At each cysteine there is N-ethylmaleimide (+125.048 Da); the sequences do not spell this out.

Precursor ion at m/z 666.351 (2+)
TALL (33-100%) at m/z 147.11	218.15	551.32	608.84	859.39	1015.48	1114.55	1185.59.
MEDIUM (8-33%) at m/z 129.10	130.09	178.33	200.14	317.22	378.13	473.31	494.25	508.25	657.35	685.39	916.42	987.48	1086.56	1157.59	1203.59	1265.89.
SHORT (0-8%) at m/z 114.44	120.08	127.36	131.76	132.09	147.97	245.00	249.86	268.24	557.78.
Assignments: 147.11 [y1 +K]; 218.15 [y2 +A]; 317.22 [y3 +V]; 473.31 [y5 +GV]; 685.39 [y7 +PD]; 551.32 [y10++ +FLR]; 608.84 [y11++ +D]; 378.13 [b3 +DDF]; 859.39 [b7]; 916.42 [b8 +G]; 1015.48 [b9 +V]; 508.25 [b9++]; 1114.55 [b10 +V]; 557.78 [b10++]; 1185.59 [b11 +A]; 129.10 [y1-H2O]; 130.09 [y1-NH3]; 200.14 [y2-H2O]; 987.48 [a9]; 1086.56 [a10]; 1157.59 [a11]; 657.35 [prec-H2O++]; 120.08 [immonium F]
Suggested sequence: DDFLRPDGVVAK [firm]
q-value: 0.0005

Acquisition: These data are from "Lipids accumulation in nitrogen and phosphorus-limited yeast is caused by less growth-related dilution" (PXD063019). Species listed for the study: Yarrowia lipolytica and Rhodotorula toruloides. Proteolysis: trypsin. Spectra were acquired by HCD fragmentation.